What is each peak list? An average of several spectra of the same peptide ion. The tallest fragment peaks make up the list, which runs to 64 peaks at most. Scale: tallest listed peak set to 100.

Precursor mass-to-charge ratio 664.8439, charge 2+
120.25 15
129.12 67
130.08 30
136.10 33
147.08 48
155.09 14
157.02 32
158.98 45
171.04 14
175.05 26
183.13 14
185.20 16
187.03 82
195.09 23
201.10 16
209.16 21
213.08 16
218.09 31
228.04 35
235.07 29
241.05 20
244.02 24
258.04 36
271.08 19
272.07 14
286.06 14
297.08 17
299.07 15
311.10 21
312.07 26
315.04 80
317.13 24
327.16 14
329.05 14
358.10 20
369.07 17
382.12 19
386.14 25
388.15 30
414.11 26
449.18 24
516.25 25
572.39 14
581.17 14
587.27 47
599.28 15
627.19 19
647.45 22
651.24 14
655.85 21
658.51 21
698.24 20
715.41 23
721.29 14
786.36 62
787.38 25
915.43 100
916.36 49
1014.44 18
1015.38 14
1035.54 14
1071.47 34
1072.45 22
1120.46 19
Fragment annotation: 147.08 is y1 +K, 218.09 is y2 +A, 317.13 is y3 +V, 388.15 is y4 +A, 516.25 is y5 +Q, 587.27 is y6 +A, 715.41 is y7 +Q, 358.10 is y7^2+, 786.36 is y8 +A, 915.43 is y9 +E, 1014.44 is y10 +V, 1071.47 is y11 +G, 187.03 is b2 +DA, 258.04 is b3 +A, 315.04 is b4 +G, 414.11 is b5 +V, 129.12 is y1-18, 201.10 is y2-17, 299.07 is y3-18, 297.08 is b4-18, 158.98 is a2, 386.14 is a5, 655.85 is p-18^2+, 787.38 is y8 13C, 916.36 is y9 13C, 1015.38 is y10 13C, 1072.45 is y11 13C
Match: DAAGVEAQAQAVAK
Reliability: 0.99
Modifications: none; Elemental formula: C55H93N17O21; Monoisotopic mass: 1327.6732 Da; Backbone bonds with an ion: 12 of 13; Residues the ladder does not order: D1-A2

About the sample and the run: The sample was sourced from Zea mays. MS2 fragmentation method: HCD. MS2 resolution: low (0.5 m/z tolerance).